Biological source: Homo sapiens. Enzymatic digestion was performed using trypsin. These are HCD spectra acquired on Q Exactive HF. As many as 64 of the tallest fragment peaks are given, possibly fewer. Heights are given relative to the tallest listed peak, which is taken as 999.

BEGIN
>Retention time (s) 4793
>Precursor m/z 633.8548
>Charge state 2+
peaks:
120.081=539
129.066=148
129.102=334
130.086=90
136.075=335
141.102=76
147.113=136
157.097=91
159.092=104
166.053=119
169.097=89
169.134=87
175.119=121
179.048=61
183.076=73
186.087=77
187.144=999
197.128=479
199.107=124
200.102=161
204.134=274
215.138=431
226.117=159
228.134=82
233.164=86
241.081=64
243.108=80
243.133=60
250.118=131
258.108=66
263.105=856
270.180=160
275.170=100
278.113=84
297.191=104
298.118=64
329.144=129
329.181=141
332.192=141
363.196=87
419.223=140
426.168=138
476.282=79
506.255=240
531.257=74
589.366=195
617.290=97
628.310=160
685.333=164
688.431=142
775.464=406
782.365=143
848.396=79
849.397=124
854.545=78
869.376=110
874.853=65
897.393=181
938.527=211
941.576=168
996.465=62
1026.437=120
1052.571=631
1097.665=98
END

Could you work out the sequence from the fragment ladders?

The 2+ precursor ion, m/z 633.8548, has neutral mass 1265.695 Da.

y ions in order from the C-terminus, measured from water plus a proton (19.018):
y1 175.119: +156.101 = R
y3 363.196: +188.077 = a gap that may be G + M, or S + T (this step gives no order)
y4 476.282: +113.086 = L/I
y5 589.366: +113.084 = L/I
y6 688.431: +99.065 = V
y7 775.464: +87.033 = S
y8 938.527: +163.063 = Y
y9 1052.571: +114.044 = N
From the last y ion to the intact peptide (MH+): 214.13 = a gap that may be L/I + T (this step gives no order)

The b series goes from the N-terminus, and its starting value is a proton (1.007):
b2 215.138: +214.131 = a gap that may be L/I + T (this step gives no order)
b3 329.181: +114.043 = N

These singly charged ions give only part of the sequence: [214.131]NYSVLL[188.077]R. Read L as L or I.

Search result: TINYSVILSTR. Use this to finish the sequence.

214.131: TI, 214.132 by calculation
188.077: ST, 188.080 by calculation
Calculated mass 1265.698 Da; observed 1265.695 Da.

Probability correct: 99%
Assignments: 175.12 is y1+, 363.20 is y3+, 476.28 is y4+, 589.37 is y5+, 688.43 is y6+, 775.46 is y7+, 938.53 is y8+, 1052.57 is y9+, 215.14 is b2+, 329.18 is b3+, 197.13 is b2-H2O+, 187.14 is a2+, 136.08 is imm Y